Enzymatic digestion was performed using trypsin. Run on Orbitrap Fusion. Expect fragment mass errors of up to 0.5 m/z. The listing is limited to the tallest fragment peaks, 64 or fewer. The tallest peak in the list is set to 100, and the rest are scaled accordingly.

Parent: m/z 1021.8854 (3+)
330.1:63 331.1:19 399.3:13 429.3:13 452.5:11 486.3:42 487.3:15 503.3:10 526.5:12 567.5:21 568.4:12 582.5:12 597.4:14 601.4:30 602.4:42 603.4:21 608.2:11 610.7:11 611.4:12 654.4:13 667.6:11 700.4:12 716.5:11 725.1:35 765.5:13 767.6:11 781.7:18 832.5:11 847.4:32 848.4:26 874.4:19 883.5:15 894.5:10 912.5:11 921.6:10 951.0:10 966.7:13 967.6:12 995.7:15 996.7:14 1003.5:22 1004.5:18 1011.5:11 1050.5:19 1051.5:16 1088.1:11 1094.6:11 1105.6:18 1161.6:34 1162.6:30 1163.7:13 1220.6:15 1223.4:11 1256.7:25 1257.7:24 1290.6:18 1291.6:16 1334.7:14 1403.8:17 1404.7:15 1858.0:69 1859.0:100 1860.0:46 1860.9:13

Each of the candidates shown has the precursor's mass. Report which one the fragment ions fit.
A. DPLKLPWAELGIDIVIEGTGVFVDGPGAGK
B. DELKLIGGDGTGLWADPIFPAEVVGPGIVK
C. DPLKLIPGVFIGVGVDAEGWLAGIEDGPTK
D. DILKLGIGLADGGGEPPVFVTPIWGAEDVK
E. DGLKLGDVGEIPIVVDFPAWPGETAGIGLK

A = DPLKLPWAELGIDIVIEGTGVFVDGPGAGK. Matched ions (b and y): 20 for A, 1 for B, 2 for C, 2 for D and 6 for E.

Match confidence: 99%
Fragment ions:
* 429.3 = y5
* 486.3 = y6
* 487.3 = y6 isotope
* 567.5 = b5
* 582.5 = b10++
* 601.4 = y7
* 667.6 = b12++
* 700.4 = y8
* 725.1 = b13++
* 781.7 = b14++
* 832.5 = b7-H2O
* 847.4 = y9
* 921.6 = b8
* 951.0 = y20++
* 1003.5 = y11
* 1004.5 = y11 isotope
* 1050.5 = b9
* 1051.5 = b9 isotope
* 1161.6 = y13
* 1162.6 = y13 isotope
* 1220.6 = b11
* 1290.6 = y14
* 1291.6 = y14 isotope
* 1403.8 = y15
* 1404.7 = y15 isotope